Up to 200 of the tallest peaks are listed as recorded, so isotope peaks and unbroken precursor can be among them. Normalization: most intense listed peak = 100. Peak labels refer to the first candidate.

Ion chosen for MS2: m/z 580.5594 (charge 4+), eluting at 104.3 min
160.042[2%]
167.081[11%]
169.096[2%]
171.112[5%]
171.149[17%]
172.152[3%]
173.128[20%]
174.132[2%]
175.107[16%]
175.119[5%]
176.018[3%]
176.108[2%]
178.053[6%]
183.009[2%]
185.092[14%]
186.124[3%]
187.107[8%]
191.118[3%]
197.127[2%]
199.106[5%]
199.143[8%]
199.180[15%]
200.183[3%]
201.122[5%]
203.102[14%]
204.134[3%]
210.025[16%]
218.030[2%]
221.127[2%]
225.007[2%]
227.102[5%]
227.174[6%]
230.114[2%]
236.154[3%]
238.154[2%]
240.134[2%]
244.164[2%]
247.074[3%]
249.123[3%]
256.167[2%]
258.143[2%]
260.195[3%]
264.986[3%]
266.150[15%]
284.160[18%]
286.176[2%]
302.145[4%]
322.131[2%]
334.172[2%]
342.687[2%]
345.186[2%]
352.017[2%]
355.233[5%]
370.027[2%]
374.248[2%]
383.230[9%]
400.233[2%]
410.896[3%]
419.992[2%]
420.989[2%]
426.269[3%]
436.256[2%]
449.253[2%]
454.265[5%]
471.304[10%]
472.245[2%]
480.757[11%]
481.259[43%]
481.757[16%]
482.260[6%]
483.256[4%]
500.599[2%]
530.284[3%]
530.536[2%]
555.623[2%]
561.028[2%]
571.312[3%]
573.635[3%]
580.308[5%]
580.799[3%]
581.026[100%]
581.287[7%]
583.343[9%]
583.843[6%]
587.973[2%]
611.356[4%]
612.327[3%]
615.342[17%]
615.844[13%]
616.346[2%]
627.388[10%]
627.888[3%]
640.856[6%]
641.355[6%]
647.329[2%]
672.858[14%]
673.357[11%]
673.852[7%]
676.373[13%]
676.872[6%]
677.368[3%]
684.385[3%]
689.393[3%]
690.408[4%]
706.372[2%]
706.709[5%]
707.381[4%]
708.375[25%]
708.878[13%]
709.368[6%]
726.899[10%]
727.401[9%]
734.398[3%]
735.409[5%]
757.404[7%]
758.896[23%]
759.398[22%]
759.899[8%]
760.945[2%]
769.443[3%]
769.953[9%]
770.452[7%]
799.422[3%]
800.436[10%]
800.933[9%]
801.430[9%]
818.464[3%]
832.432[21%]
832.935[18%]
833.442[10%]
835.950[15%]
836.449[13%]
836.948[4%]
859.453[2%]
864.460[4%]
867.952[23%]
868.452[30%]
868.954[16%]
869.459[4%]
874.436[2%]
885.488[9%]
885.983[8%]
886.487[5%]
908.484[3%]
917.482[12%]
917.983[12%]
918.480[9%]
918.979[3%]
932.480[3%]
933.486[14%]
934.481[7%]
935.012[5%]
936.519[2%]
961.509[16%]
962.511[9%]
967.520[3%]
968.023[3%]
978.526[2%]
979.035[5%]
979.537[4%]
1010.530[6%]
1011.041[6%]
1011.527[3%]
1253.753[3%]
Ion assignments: 175.119 y1 +R; 374.248 y3 +AK; 471.304 y4 +P; 236.154 y4++; 615.342 y11++; 672.858 y12++ +D; 708.375 y13++ +A; 758.896 y14++ +T; 832.432 y15++ +F; 867.952 y16++ +A; 917.482 y17++ +V; 1010.530 y19++ +SV; 706.372 y20+++ +P; 203.102 b2 +TT; 757.404 y7-NH3; 583.343 y11-CH4SO++; 640.856 y12-CH4SO++; 676.373 y13-CH4SO++; 726.899 y14-CH4SO++; 800.436 y15-CH4SO++; 835.950 y16-CH4SO++; 885.488 y17-CH4SO++; 908.484 y17-H2O++; 185.092 b2-H2O; 175.107 a2; 266.150 internal PSV-H2O; 284.160 internal PSV; 286.176 internal SVV; 383.230 internal PSVV; 454.265 internal PSVVA; 176.108 a2 13C; 583.843 y11-CH4SO++ 13C; 615.844 y11++ 13C; 616.346 y11++ 13C2; 641.355 y12-CH4SO++ 13C; 673.357 y12++ 13C; 673.852 y12++ 13C2; 676.872 y13-CH4SO++ 13C; 677.368 y13-CH4SO++ 13C2; 706.709 y20+++ 13C; 708.878 y13++ 13C; 727.401 y14-CH4SO++ 13C; 759.398 y14++ 13C; 759.899 y14++ 13C2; 800.933 y15-CH4SO++ 13C; 801.430 y15-CH4SO++ 13C2; 832.935 y15++ 13C; 833.442 y15++ 13C2; 836.449 y16-CH4SO++ 13C; 836.948 y16-CH4SO++ 13C2; 868.452 y16++ 13C; 868.954 y16++ 13C2; 869.459 y16++ 13C3; 885.983 y17-CH4SO++ 13C; 886.487 y17-CH4SO++ 13C2; 917.983 y17++ 13C; 918.480 y17++ 13C2; 918.979 y17++ 13C3
Peptide call: TTPSVVAFTADGERLVGM(+15.99)PAKR
Confidence in the match: almost certain
Mass error: +1.4 ppm
Explained intensity: 50%
Cleavages seen: 12 of 21

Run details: The study's record names Homo sapiens and Mus musculus. Peptides were generated by digestion with trypsin. Instrument = Q Exactive.